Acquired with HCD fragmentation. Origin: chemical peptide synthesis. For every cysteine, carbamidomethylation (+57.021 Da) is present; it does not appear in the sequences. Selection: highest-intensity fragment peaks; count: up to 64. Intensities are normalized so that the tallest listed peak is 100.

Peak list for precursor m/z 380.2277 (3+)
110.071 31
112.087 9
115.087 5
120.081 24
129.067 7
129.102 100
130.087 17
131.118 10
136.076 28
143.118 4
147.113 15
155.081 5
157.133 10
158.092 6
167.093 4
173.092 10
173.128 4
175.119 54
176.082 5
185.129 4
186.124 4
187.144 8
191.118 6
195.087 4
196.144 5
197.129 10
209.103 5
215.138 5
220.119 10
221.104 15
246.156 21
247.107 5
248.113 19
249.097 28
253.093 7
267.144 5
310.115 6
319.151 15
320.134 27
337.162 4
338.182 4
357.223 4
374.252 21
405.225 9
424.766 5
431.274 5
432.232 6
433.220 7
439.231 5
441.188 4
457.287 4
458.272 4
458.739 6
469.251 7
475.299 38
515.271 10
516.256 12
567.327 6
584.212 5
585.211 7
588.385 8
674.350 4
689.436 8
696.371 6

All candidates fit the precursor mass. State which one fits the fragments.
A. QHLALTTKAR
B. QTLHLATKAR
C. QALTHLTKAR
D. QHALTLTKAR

Pick D, QHALTLTKAR.

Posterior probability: 0.99
Peaks accounted for: 110.071 (imm(H)), 112.087 (imm(R-NH3)), 157.133 (int(AL-CO)), 158.092 (y1-NH3), 175.119 (y1), 185.129 (int(AL)), 187.144 (int(LT-CO)), 197.129 (int(LT-H2O)), 209.103 (int(HA)), 215.138 (int(LT)), 246.156 (y2), 248.113 (b2-H2O), 249.097 (b2-NH3), 267.144 (b5-H2O(2+)), 319.151 (b3-H2O), 320.134 (b3-NH3), 337.162 (b3), 357.223 (y3-NH3), 374.252 (y3), 432.232 (b4-H2O), 433.220 (b4-NH3), 457.287 (y4-H2O), 458.272 (y4-NH3), 475.299 (y4), 588.385 (y5), 689.436 (y6)